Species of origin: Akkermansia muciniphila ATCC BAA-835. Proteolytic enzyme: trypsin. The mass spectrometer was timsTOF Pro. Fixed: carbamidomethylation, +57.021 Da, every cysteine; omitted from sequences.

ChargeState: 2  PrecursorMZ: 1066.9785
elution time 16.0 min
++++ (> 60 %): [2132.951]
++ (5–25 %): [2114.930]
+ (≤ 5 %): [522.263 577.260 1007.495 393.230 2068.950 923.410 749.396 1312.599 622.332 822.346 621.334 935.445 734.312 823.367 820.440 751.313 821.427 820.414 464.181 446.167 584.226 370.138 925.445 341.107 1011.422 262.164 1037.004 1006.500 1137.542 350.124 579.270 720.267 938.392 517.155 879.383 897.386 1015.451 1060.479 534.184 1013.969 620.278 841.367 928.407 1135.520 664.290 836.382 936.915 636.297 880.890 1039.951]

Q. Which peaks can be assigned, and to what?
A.
393.230 → y3+
522.263 → y4+
621.334 → y5+
749.396 → y6+
820.440 → y7+
935.445 → y8+
1006.500 → y9+
879.383 → y17++
936.915 → y18++
577.260 → b5+
664.290 → b6+
751.313 → b7+
923.410 → b9+
1135.520 → y10-H2O+
928.407 → y18-NH3++
734.312 → b7-NH3+
636.297 → a6+
2132.951 → prec+

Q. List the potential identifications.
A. IFDSNSSATGM[Oxidation]ADAQVEAFR - firm, 99%

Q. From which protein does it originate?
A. Adenylosuccinate lyase (Amuc_1941, B2UNN8), residues 433 to 452.

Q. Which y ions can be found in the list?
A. y3, y4, y5, y6, y7, y8, y9, y17 and y18.

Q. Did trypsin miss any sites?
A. No missed sites.